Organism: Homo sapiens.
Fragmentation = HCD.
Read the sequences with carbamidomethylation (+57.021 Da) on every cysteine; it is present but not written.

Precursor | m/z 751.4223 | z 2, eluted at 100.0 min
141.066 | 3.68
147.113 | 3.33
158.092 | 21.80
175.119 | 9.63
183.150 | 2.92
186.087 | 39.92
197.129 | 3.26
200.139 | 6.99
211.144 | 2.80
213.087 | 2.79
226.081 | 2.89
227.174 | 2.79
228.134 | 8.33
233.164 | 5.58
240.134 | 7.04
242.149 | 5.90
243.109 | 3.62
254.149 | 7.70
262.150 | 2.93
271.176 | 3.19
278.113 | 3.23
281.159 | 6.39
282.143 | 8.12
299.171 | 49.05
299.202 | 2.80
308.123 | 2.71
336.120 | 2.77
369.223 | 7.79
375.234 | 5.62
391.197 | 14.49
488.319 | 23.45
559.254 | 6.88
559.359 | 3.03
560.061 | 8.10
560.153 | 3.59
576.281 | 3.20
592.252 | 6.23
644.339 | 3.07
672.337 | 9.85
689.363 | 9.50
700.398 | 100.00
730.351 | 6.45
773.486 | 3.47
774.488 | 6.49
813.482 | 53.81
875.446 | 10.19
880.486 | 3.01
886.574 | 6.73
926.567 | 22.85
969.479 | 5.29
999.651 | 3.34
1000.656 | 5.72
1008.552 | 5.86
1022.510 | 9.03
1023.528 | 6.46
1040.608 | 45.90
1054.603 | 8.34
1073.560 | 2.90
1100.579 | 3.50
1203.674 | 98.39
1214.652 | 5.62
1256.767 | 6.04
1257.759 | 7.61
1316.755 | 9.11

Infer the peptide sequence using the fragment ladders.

Converting the precursor at m/z 751.4223 (2+) to neutral mass gives 1500.830 Da.

y fragments, read from the C-terminus, starting with one water and one proton (19.018):
y1 175.119: +156.101 = R
y2 262.150: +87.031 = S
y3 375.234: +113.084 = L/I
y4 488.319: +113.085 = L/I
y6 700.398: +212.079 = a gap (could be D + P, in either order)
y7 813.482: +113.084 = L/I
y8 926.567: +113.085 = L/I
y9 1040.608: +114.041 = N
y10 1203.674: +163.066 = Y
y11 1316.755: +113.081 = L/I
Delta (MH+ - last y): 185.08 = a gap (could be A + N, or G + Q, in either order)

b ladder from the N-terminus, baseline proton = 1.007:
b2 186.087: +185.080 = a gap (could be A + N, or G + Q, in either order)
b3 299.171: +113.084 = L/I
b5 576.281: +277.110 = a gap (could be N + Y, in either order)
b6 689.363: +113.082 = L/I

That gives [185.080]LYNLL[212.079]LLSR; these steps do not settle the rest. Leu and Ile weigh the same, so both are written L.

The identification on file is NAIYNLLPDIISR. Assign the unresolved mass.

185.080 = NA (calculated 185.080)
212.079 = PD (calculated 212.080)
Whole peptide: calculated 1500.830 Da, measured 1500.830.

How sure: confident, 99%
Peak labels: {"700.398": "y6", "1203.674": "y10", "813.482": "y7", "299.171": "b3", "1040.608": "y9", "186.087": "b2", "488.319": "y4", "926.567": "y8", "158.092": "a2", "391.197": "int. IYN", "672.337": "b6-NH3", "175.119": "y1", "689.363": "b6", "1316.755": "y11", "228.134": "int. NL", "282.143": "b3-NH3", "200.139": "int. NL-CO", "559.254": "b5-NH3", "281.159": "b3-H2O", "375.234": "y3", "278.113": "int. YN", "576.281": "b5", "271.176": "a3", "262.150": "y2", "183.150": "int. LP-CO", "211.144": "int. LP", "213.087": "int. PD", "227.174": "int. LL"}